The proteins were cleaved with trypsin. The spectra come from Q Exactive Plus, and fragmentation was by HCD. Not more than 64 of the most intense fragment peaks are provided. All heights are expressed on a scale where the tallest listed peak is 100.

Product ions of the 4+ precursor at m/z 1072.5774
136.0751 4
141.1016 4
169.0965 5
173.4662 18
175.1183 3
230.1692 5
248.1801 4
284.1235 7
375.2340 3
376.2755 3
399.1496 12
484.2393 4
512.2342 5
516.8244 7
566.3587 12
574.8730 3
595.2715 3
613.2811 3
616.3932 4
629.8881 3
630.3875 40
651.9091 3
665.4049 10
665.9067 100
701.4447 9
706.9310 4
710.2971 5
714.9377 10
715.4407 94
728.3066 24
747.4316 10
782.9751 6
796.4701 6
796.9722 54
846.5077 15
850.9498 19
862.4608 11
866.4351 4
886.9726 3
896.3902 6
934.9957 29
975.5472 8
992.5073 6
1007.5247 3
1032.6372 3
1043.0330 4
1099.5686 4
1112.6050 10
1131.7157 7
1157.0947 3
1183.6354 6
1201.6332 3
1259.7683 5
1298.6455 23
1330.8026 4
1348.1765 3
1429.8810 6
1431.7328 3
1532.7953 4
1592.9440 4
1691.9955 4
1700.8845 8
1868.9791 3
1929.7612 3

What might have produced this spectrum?
(tmt)-K(tmt)GSITSVQAVYVPADDLTDPAPATTFAHLDATTVLSR (99%)

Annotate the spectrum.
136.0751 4 immonium Y
141.1016 4 internal PA-CO
169.0965 5 internal PA
173.4662 18 unassigned
175.1183 3 y1
230.1692 5 cleaved tag
248.1801 4 unassigned
284.1235 7 internal PAD
375.2340 3 y3
376.2755 3 unassigned
399.1496 12 internal PADD
484.2393 4 unassigned
512.2342 5 internal PADDL
516.8244 7 b6^2
566.3587 12 b7^2
574.8730 3 unassigned
595.2715 3 unassigned
613.2811 3 internal PADDLT
616.3932 4 unassigned
629.8881 3 unassigned
630.3875 40 b8^2
651.9091 3 unassigned
665.4049 10 unassigned
665.9067 100 b9^2
701.4447 9 unassigned
706.9310 4 b10-NH3^2
710.2971 5 unassigned
714.9377 10 unassigned
715.4407 94 b10^2
728.3066 24 unassigned
747.4316 10 y7
782.9751 6 unassigned
796.4701 6 unassigned
796.9722 54 b11^2
846.5077 15 b12^2
850.9498 19 y16^2
862.4608 11 y8
866.4351 4 unassigned
886.9726 3 unassigned
896.3902 6 unassigned
934.9957 29 y18^2
975.5472 8 y9
992.5073 6 y19^2
1007.5247 3 unassigned
1032.6372 3 b6
1043.0330 4 y20^2
1099.5686 4 y21^2
1112.6050 10 y10
1131.7157 7 b7
1157.0947 3 y22^2
1183.6354 6 y11
1201.6332 3 b19-NH3^2
1259.7683 5 b8
1298.6455 23 y25^2
1330.8026 4 b9
1348.1765 3 y26^2
1429.8810 6 b10
1431.7328 3 unassigned
1532.7953 4 y14
1592.9440 4 b11
1691.9955 4 b12
1700.8845 8 y16
1868.9791 3 y18
1929.7612 3 unassigned

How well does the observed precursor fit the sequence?
Referenced to the computed m/z of 1072.5783, the error is -0.8 ppm.

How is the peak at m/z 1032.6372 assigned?
Peak m/z 1032.6372 -> b6: the first 6 residues (KGSITS), charge 1+.